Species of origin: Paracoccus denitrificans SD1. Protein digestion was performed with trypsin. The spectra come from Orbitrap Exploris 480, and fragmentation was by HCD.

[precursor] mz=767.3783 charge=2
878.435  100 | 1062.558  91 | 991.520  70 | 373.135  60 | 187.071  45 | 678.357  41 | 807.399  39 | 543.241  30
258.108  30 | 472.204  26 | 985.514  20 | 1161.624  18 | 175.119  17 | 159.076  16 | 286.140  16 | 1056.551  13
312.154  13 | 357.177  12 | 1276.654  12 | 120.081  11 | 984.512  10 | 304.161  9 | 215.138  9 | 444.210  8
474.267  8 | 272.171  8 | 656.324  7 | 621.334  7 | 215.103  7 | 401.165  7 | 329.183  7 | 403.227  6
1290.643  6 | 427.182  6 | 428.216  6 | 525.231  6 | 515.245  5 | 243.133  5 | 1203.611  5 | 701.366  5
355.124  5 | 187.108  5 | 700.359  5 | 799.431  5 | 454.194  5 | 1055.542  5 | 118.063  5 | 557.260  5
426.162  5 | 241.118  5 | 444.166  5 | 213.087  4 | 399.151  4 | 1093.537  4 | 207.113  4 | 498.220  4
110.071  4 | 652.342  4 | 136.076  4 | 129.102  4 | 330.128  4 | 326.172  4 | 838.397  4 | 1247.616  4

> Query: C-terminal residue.
It is arginine (R).

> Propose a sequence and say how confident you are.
{"DAADVAIAEGFAVER": "confident, 99%"}

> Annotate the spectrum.
- 878.44: y8
- 1062.56: y10
- 991.52: y9
- 373.14: b4
- 187.07: b2
- 678.36: y6
- 807.40: y7
- 543.24: b6
- 258.11: b3
- 472.20: b5
- 1161.62: y11
- 175.12: y1
- 159.08: a2
- 286.14: int ADV
- 357.18: int AADV
- 1276.65: y12
- 120.08: F immonium
- 304.16: y2
- 444.21: a5
- 474.27: y4
- 656.32: b7
- 621.33: y5
- 215.10: int DV
- 403.23: y3
- 525.23: b6-H2O
- 515.25: a6
- 355.12: b4-H2O
- 187.11: int DV-CO
- 454.19: b5-H2O
- 838.40: b9-H2O

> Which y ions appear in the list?
y1, y2, y3, y4, y5, y6, y7, y8, y9, y10, y11 and y12.

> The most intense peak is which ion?
For m/z 878.435, the assignment is y8: the last 8 residues (AEGFAVER), charge 1+.

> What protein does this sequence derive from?
Large ribosomal subunit protein bL9 (rplI, A1B0F6), residues 97 to 111.